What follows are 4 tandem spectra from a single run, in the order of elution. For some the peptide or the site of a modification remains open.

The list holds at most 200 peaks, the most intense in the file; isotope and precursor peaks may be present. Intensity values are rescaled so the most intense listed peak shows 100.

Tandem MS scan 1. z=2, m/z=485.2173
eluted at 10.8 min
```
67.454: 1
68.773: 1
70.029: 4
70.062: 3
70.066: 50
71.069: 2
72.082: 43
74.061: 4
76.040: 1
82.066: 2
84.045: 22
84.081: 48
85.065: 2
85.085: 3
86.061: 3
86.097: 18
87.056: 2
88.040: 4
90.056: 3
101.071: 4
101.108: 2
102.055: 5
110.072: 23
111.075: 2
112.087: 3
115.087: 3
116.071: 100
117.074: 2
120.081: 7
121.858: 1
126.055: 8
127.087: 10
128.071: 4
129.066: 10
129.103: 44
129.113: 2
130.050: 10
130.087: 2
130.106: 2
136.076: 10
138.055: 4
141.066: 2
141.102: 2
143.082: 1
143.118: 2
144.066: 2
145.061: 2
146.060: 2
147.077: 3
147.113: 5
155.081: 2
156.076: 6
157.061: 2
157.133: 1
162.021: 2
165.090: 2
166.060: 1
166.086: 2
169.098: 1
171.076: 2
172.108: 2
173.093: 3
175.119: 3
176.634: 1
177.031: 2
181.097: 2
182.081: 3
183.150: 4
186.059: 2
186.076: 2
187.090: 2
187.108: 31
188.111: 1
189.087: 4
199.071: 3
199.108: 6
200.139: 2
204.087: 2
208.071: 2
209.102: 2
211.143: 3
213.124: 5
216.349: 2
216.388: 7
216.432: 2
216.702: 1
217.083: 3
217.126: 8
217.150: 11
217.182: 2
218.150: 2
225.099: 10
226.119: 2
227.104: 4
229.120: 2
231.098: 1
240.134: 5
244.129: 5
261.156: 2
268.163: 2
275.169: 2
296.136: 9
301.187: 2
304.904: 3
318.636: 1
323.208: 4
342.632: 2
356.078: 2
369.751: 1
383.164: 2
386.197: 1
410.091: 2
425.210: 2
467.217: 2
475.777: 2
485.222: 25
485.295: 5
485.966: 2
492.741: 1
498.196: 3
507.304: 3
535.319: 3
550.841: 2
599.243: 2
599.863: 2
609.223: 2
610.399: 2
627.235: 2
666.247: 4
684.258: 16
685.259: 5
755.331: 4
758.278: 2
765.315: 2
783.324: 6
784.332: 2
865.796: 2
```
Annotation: 116.071 y1+, 187.108 y2+, 225.099 b2+, 296.136 b3+, 383.164 b4+, 498.196 b5+, 627.235 b6+, 684.258 b7+, 342.632 b7++, 783.324 b8+, 169.098 y2-H2O+, 609.223 b6-H2O+, 666.247 b7-H2O+, 765.315 b8-H2O+, 599.243 a6+, 755.331 a8+, 209.102 int(HA), 70.066 immonium P, 72.082 immonium V, 84.045 immonium E-H2O, 88.040 immonium D, 102.055 immonium E, 110.072 immonium H, 71.069 immonium P isotope, 111.075 immonium H isotope, 117.074 y1+ isotope, 188.111 y2+ isotope, 685.259 b7+ isotope, 784.332 b8+ isotope
Rank 1: SHASDEGVAP, 98%
Modifications: none
Elemental formula: C39H60N12O17
Precursor mass error: +0.1 ppm
Explained intensity: 44%

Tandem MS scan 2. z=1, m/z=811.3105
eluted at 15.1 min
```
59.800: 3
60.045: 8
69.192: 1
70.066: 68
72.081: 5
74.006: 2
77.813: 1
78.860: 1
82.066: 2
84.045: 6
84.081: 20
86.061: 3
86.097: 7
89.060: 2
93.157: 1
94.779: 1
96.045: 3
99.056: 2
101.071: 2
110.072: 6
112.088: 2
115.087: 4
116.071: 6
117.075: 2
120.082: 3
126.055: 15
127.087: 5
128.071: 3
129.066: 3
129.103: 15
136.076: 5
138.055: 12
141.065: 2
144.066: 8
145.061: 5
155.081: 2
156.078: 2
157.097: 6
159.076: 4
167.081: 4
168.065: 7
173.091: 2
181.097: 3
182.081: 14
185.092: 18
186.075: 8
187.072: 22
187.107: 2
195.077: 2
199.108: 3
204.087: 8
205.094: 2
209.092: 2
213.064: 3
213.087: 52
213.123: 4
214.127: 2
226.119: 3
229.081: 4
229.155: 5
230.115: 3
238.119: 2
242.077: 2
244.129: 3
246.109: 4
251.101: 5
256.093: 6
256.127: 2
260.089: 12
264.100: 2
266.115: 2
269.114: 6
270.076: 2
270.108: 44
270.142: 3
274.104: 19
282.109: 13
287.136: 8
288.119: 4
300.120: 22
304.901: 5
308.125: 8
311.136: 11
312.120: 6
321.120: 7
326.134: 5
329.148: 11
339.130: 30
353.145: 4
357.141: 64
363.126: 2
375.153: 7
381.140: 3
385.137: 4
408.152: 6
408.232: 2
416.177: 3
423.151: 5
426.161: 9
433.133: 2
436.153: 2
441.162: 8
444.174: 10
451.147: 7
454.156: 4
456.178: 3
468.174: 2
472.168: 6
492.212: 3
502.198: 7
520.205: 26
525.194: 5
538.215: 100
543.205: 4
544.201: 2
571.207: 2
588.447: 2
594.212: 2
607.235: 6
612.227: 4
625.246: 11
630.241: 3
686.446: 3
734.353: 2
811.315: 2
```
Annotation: 182.081 y1+, 269.114 y2+, 326.134 y3+, 441.162 y4+, 538.215 y5+, 625.246 y6+, 187.072 b2+, 274.104 b3+, 543.205 b6+, 630.241 b7+, 251.101 y2-H2O+, 308.125 y3-H2O+, 423.151 y4-H2O+, 520.205 y5-H2O+, 607.235 y6-H2O+, 353.145 b4-H2O+, 468.174 b5-H2O+, 525.194 b6-H2O+, 612.227 b7-H2O+, 159.076 a2+, 246.109 a3+, 811.315 precursor+, 238.119 int(ASP-H2O), 242.077 int(DGS-H2O), 256.127 int(ASP), 260.089 int(DGS), 270.108 int(PDG), 282.109 int(SPD-H2O), 300.120 int(SPD), 357.141 int(SPDG), 60.045 immonium S, 70.066 immonium P, 136.076 immonium Y
Rank 1: DASPDGSY, 98%
Modifications: none
Elemental formula: C33H46N8O16
Precursor mass error: +0.1 ppm
Explained intensity: 51%

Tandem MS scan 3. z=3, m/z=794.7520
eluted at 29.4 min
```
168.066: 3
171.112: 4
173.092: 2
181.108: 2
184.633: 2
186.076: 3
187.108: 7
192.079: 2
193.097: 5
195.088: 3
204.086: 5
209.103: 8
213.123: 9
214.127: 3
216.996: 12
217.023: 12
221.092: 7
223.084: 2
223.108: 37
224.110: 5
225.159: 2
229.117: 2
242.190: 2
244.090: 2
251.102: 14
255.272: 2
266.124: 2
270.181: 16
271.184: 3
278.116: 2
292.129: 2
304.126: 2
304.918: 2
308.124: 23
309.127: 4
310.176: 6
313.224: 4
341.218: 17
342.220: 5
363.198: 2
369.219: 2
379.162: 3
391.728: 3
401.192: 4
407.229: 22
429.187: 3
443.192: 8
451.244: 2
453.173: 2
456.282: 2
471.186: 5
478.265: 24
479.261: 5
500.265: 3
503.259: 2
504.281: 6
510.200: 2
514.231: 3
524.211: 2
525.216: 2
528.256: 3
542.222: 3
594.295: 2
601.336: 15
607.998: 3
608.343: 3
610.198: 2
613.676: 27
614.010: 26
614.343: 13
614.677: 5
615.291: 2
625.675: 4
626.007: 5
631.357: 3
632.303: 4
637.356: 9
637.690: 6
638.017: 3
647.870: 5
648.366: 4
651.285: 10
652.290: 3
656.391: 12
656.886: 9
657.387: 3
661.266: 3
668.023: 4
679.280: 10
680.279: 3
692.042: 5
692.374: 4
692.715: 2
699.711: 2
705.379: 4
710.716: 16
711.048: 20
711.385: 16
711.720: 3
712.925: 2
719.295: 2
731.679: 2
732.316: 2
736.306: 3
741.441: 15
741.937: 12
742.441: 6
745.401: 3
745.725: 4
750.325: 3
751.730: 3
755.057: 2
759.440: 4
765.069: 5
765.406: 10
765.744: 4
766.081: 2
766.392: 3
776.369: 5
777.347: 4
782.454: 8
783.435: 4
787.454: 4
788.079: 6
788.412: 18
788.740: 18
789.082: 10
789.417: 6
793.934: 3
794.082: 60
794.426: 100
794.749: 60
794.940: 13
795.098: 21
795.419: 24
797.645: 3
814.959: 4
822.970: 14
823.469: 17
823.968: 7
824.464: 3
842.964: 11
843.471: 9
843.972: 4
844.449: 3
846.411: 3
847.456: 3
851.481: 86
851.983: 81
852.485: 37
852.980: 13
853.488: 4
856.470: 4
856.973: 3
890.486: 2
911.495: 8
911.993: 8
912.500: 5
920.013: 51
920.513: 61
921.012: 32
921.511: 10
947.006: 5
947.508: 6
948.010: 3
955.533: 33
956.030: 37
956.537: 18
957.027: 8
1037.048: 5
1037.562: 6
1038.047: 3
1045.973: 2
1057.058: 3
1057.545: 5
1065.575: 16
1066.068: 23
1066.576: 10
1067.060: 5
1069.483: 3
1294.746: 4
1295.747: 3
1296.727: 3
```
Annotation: nothing assigned
Rank 1: none found

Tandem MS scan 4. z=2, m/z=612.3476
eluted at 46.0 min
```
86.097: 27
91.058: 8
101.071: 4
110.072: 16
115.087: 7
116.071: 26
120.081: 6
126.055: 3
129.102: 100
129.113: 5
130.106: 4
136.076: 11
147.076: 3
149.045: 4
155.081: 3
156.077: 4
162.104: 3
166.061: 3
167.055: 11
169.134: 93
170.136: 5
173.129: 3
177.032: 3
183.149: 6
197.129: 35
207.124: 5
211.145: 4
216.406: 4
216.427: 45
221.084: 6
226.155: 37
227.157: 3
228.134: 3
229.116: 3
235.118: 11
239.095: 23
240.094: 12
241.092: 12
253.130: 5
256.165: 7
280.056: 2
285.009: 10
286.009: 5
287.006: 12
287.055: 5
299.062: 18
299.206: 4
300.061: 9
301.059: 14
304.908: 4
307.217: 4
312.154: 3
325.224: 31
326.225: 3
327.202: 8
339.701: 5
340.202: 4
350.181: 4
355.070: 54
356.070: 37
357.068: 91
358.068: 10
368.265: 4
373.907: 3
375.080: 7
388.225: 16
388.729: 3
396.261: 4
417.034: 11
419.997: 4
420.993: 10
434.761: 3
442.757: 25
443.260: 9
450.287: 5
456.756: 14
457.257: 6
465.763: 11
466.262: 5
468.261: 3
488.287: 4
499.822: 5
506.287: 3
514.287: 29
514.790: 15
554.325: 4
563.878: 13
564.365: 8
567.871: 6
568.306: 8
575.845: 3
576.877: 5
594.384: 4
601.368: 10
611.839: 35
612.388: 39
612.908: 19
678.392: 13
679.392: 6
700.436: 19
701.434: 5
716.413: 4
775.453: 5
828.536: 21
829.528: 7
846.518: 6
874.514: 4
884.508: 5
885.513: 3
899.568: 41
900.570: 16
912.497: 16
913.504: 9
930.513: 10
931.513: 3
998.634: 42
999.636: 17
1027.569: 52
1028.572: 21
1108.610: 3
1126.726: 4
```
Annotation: 116.071 y1+, 253.130 y2+, 350.181 y3+, 716.413 y6+, 930.513 y8+, 465.763 y8++, 1027.569 y9+, 514.287 y9++, 197.129 b2+, 874.514 b8+, 1108.610 b10+, 235.118 y2-H2O+, 912.497 y8-H2O+, 456.756 y8-H2O++, 169.134 a2+, 846.518 a8+, 312.154 int(PVD), 678.392 int(PVDRPI), 86.097 immonium L/I, 110.072 immonium H, 129.113 immonium R, 170.136 a2+ isotope, 457.257 y8-H2O++ isotope, 466.262 y8++ isotope, 514.790 y9++ isotope, 679.392 int(PVDRPI) isotope, 913.504 y8-H2O+ isotope, 931.513 y8+ isotope, 1028.572 y9+ isotope
Rank 1: PVPVDRPIPHP, 45%

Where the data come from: Origin (species): Hermetia illucens. Whole larvae collected 24 h after injection were ground in liquid nitrogen and lysed in 8 M urea with protease inhibitor, sonicated and centrifuged; peptides were collected by ultrafiltration and analysed by EASY-nLC 1200 nanoLC-MS/MS on a Q Exactive HF-X. Sample details: material: whole larvae; time: fifth-instar larvae, 24 h after challenge; treatment: untreated control; extract: 8 M urea lysate, ultrafiltration filtrate (peptides). Digestion enzyme: none used. Instrument: Q Exactive HF-X, HCD.